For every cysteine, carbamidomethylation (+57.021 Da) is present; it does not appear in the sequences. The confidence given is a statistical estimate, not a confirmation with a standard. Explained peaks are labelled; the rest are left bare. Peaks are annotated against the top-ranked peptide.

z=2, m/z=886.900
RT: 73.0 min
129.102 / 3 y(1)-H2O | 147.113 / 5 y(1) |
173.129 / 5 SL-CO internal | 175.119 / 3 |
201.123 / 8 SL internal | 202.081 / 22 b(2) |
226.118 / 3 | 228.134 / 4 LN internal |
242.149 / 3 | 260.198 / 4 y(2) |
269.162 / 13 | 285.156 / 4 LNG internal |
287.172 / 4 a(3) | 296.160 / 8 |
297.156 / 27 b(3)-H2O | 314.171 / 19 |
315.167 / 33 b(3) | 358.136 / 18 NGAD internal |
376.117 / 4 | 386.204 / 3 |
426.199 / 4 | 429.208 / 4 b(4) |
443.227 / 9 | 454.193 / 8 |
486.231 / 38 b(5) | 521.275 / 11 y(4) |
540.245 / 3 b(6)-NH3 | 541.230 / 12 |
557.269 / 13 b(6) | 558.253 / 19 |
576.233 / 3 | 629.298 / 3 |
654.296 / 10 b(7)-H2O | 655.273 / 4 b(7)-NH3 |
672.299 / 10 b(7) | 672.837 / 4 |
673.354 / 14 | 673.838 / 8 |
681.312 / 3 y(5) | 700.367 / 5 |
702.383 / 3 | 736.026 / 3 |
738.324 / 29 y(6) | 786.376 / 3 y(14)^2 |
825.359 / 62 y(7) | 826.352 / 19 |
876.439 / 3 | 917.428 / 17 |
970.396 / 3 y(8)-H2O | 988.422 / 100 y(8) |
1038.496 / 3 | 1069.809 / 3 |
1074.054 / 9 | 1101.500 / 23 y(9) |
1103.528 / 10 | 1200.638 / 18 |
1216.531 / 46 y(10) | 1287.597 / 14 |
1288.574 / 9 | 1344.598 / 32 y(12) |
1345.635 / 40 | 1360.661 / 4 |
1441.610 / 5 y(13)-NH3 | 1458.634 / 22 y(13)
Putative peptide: [+43.0058]-ASLNGADIYSGCCTLK
Reliability: near certain, 99%
PTMs: carbamylation on the N-terminus
Chemical formula: C72H117N21O27S2
Calculated monoisotopic mass: 1771.7869 Da
Intensity explained: 65%
Protein: Heterogeneous nuclear ribonucleoprotein L (HNRNPL, P14866)
Residues: 249-264
Organism: Homo sapiens
Observed mass: 1771.785 Da

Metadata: Sample origin: Homo sapiens. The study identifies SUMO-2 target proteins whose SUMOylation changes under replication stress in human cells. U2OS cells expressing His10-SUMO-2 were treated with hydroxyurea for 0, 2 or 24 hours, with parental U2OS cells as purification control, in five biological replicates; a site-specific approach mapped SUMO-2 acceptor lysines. The sample: strain: U2OS; treatment: hydroxyurea; time: 24 h; extract: His10-SUMO-2 conjugate purification (denaturing). Protease for the digest: trypsin. Fragmentation = HCD.